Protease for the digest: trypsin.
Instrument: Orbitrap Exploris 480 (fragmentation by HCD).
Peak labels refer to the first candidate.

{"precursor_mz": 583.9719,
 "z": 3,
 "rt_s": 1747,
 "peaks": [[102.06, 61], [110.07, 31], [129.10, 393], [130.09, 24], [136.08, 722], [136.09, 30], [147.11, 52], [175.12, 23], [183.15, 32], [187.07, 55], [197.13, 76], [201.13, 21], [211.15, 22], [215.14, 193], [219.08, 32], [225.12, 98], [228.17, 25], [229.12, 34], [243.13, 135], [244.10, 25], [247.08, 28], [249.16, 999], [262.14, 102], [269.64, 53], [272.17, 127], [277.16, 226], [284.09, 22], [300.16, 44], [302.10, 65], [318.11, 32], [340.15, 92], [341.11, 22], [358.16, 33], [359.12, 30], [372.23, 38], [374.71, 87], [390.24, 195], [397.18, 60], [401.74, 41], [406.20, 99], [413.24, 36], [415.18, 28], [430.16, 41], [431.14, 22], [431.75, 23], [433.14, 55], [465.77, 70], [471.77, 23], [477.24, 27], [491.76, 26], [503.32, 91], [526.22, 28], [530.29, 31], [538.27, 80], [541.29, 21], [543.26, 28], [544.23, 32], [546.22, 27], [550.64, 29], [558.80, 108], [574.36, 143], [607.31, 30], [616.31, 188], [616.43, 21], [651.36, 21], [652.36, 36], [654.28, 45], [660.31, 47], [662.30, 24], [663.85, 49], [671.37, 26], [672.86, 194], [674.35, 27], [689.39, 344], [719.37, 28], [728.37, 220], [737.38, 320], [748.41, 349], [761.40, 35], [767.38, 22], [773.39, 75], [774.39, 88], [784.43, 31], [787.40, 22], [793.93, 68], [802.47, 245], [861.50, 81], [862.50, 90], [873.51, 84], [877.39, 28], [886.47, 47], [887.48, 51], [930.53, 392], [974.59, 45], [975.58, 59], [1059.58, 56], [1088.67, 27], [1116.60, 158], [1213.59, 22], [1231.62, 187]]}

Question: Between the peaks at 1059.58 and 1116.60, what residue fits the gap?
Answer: Spacing 57.02 -> glycine (G), residue mass 57.02.

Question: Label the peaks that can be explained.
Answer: 147.11 [y1]; 262.14 [y2]; 390.24 [y3]; 503.32 [y4]; 574.36 [y5]; 689.39 [y6]; 802.47 [y7]; 401.74 [y7++]; 873.51 [y8]; 930.53 [y9]; 465.77 [y9++]; 1059.58 [y10]; 530.29 [y10++]; 1116.60 [y11]; 558.80 [y11++]; 1231.62 [y12]; 616.31 [y12++]; 672.86 [y13++]; 737.38 [y14++]; 793.93 [y15++]; 277.16 [b2]; 406.20 [b3]; 877.39 [b8]; 129.10 [y1-H2O]; 130.09 [y1-NH3]; 372.23 [y3-H2O]; 671.37 [y6-H2O]; 607.31 [y12-H2O++]; 663.85 [y13-H2O++]; 728.37 [y14-H2O++]; 249.16 [a2]; 187.07 [internal GE]; 201.13 [internal LD-CO]; 215.14 [internal IE-CO]; 225.12 [internal IE-H2O]; 229.12 [internal LD]; 243.13 [internal IE]; 244.10 [internal GEG]; 284.09 [internal DGE-H2O]; 300.16 [internal AID]; 302.10 [internal DGE]; 340.15 [internal ELD-H2O]; 358.16 [internal ELD]; 359.12 [internal DGEG]; 413.24 [internal IDAI]; 415.18 [internal ELDG]; 102.06 [imm E]; 136.08 [imm Y]

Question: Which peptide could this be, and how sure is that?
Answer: YIELDGEGAIDAIKDK
Est. probability: 0.99
Further peaks fit a co-eluting peptide: VKDMADIILPLHEPR [z=3] - 175.12 [y1]; 228.17 [b2]; 272.17 [y2]; 538.27 [y4]; 651.36 [y5]; 660.31 [b6]; 748.41 [y6]; 773.39 [b7]; 861.50 [y7]; 974.59 [y8]